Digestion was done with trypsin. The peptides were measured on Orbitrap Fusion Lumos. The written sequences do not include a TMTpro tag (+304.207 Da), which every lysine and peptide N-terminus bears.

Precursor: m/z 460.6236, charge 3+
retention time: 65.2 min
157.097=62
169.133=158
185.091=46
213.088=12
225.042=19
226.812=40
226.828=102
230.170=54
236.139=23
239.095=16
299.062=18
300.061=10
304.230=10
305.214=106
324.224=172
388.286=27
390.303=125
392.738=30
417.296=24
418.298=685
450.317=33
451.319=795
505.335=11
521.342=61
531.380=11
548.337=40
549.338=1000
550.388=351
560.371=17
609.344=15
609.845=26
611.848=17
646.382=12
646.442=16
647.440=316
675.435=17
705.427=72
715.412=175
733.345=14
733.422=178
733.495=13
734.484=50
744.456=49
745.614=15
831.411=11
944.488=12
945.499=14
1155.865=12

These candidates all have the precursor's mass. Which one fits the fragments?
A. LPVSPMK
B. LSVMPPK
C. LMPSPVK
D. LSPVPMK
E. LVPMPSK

Best fit: C

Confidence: confident
Fragment ions: 157.097 [int PS-CO], 185.091 [int PS], 305.214 [whole tag], 324.224 [y3 2+], 390.303 [a1], 418.298 [b1], 451.319 [y1], 521.342 [a2], 549.338 [b2], 550.388 [y2], 647.440 [y3], 705.427 [a4], 715.412 [b4-H2O], 733.422 [b4]